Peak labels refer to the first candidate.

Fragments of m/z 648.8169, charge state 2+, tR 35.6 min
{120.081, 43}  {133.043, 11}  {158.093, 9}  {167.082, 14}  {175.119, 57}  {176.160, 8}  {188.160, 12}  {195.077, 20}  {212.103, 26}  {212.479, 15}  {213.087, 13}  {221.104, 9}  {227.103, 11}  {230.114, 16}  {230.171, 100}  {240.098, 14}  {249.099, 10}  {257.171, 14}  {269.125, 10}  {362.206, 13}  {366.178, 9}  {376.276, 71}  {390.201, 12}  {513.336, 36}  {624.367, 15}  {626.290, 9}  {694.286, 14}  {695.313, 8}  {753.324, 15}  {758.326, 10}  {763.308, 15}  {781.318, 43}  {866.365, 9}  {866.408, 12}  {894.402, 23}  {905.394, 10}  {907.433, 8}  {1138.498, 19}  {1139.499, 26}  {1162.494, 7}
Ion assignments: 175.119 -> y1, 907.433 -> y8, 390.201 -> b1, 694.286 -> b4, 781.318 -> b5, 894.402 -> b6, 158.093 -> y1-NH3, 763.308 -> b5-H2O, 362.206 -> a1, 753.324 -> a5, 866.408 -> a6, 133.043 -> imm. C(cam), 230.171 -> tag ion
Call: (tmt)-C(cam)C(cam)SGSLVER [confident]
Formula: C48[13C]4H90N15[15N]O18S2; Calculated monoisotopic mass: 1295.6165 Da; Precursor error: +2.1 ppm; Explained intensity: 42%; Cleavages seen: 5 of 8; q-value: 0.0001

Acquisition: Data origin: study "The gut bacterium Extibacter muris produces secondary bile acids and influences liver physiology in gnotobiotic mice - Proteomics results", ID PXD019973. The sample was taken from Mus musculus. Sample conditions: material: liver. The digestion used trypsin. Analysis was carried out on Q Exactive HF.